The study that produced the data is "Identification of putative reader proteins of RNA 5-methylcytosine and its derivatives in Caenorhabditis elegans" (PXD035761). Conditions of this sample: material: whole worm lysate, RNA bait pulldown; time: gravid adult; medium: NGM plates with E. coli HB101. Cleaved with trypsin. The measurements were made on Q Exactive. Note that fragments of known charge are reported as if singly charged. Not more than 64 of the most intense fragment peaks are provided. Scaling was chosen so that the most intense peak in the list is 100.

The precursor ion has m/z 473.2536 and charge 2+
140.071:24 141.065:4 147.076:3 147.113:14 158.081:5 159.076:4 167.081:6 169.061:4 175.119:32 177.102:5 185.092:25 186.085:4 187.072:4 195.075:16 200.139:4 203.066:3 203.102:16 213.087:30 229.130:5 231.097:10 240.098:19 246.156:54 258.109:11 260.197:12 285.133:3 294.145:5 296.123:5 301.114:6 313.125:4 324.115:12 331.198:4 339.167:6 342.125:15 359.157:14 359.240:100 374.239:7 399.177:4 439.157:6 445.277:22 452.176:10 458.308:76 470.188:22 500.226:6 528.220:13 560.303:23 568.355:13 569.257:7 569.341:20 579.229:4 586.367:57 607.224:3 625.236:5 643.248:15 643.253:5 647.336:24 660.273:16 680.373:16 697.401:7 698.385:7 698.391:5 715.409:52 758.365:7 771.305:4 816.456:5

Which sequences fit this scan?
ETEQVLAR - very strong

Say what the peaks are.
359.240 -> y3; 458.308 -> y4; 586.367 -> y5; 246.156 -> y2; 715.409 -> y6; 175.119 -> y1; 213.087 -> b2-H2O; 470.188 -> b4-H2O; 569.341 -> y5-NH3; 240.098 -> int(EQ-H2O); 203.102 -> a2; 359.157 -> int(TEQ); 258.109 -> int(EQ); 231.097 -> b2; 697.401 -> y6-H2O; 698.385 -> y6-NH3; 569.257 -> b5-H2O; 229.130 -> y2-NH3; 816.456 -> y7

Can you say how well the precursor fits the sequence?
The calculated m/z equals 473.2536; accordingly, the error equals -0.1 ppm.

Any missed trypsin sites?
Count: 0.

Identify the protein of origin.
Vitellogenin-1 (vit-1, P55155), residues 1223 to 1230 (not unique: other genes encoding it, 1).

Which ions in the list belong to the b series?
b2.